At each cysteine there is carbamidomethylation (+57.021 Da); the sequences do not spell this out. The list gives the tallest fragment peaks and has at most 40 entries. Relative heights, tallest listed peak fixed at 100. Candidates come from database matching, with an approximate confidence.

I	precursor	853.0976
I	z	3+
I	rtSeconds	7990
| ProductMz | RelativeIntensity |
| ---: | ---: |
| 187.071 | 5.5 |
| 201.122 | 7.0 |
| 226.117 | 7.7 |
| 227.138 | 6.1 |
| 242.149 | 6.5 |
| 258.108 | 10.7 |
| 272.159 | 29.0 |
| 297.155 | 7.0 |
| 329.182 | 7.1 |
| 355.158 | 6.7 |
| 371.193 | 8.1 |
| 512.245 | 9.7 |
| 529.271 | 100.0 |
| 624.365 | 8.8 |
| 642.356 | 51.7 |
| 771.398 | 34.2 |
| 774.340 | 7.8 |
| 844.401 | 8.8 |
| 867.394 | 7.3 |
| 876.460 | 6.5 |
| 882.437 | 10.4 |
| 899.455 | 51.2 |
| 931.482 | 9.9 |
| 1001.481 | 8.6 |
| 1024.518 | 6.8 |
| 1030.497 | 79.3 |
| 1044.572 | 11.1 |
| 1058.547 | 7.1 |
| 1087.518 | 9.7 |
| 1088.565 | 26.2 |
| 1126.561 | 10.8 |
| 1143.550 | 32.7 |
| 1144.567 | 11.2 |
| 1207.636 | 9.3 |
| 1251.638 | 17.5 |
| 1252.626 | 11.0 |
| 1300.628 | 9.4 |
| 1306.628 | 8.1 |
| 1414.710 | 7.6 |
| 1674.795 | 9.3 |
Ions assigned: 187.071 int(GE) | 226.117 int(PQ) | 258.108 int(QE) | 272.159 b3 | 355.158 int(PQE) | 371.193 int(QEL) | 512.245 y4-NH3 | 529.271 y4 | 642.356 b7 | 771.398 y6 | 882.437 y7-NH3 | 899.455 y7 | 1030.497 y8 | 1088.565 b11 | 1126.561 y9-NH3 | 1143.550 y19++ | 1251.638 b12 | 1306.628 y10 | 1414.710 b13
Best match: SALLGEANKGFYYLMQELPQER [highly likely, 90%]
Backbone bonds with an ion: 9 of 21
Neutral mass: 2556.271 Da
Residues the ladder does not order: S1-L3, L4-A7, N8-F11, E17-L18, P19-R22

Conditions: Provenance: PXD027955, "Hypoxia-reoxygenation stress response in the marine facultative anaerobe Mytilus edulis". Taxon: Mytilus edulis. Proteins were cut into peptides with trypsin. Mass spectrometer: Q Exactive.